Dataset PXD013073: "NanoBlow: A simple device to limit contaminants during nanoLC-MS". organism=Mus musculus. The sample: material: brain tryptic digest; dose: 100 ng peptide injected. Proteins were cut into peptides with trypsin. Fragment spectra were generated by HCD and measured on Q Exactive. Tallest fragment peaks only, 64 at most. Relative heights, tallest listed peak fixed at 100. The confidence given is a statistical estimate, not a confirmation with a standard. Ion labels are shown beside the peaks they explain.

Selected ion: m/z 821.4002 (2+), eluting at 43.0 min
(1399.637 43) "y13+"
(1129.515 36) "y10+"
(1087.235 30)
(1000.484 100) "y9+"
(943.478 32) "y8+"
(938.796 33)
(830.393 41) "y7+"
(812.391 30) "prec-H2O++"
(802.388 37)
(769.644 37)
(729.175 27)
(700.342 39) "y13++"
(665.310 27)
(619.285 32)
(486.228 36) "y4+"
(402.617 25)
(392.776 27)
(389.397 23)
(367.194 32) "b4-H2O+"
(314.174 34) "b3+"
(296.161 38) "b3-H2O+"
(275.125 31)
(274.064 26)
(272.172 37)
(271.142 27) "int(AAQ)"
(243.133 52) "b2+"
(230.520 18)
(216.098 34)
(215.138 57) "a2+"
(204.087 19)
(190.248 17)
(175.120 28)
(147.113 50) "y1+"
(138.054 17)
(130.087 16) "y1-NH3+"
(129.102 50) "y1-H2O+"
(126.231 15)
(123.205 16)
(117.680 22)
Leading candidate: ELAAQEGLC(cam)IAHSDK [99%]
PTMs: carbamidomethylation on C9
Chemical formula: C68H112N20O25S
Theoretical neutral mass: 1640.7828 Da
Cleavages seen: 8 of 14
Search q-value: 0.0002
Species: Mus musculus